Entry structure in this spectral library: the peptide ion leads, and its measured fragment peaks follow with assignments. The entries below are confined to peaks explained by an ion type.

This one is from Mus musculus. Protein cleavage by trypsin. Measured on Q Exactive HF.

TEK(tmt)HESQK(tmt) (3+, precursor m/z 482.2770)
[203.103,8] [a_2] [213.087,3] [b_2-H2O] [230.170,100] [whole tag] [231.098,3] [b_2] [363.210,3] [b_4(2+)]
[376.276,65] [y_1] [427.732,3] [b_5(2+)] [487.308,11] [y_2-NH3] [504.334,16] [y_2] [560.360,6] [a_3]
[570.345,1] [b_3-H2O] [588.357,12] [b_3] [591.366,28] [y_3] [702.398,4] [y_4-H2O] [720.409,13] [y_4]
Estimated probability: 99%

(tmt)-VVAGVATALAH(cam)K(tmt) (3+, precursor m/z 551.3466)
[145.097,5] [internal-AT-CO] [155.082,15] [internal-AT-H2O] [157.097,2] [internal-GV] [173.092,8] [internal-AT] [228.134,8] [internal-VAG]
[230.170,100] [whole tag] [238.130,9] [internal-AH(cam)-CO] [266.125,18] [internal-AH(cam)] [285.682,55] [y_2(2+)] [301.243,16] [a_1]
[321.200,16] [y_3(2+)] [329.238,33] [b_1] [359.249,4] [y_1-NH3] [376.276,85] [y_1] [377.742,5] [y_4(2+)]
[400.312,4] [a_2] [428.307,25] [b_2] [499.345,18] [b_3] [556.366,98] [b_4] [570.356,51] [y_2]
[627.440,15] [a_5] [641.394,31] [y_3] [655.434,74] [b_5] [726.471,42] [b_6] [754.478,9] [y_4]
[809.508,18] [b_7-H2O] [825.513,4] [y_5] [827.519,19] [b_7] [880.546,12] [b_8-H2O] [898.556,7] [b_8]
[997.600,4] [y_7] [1011.639,3] [b_9]
Estimated probability: 90%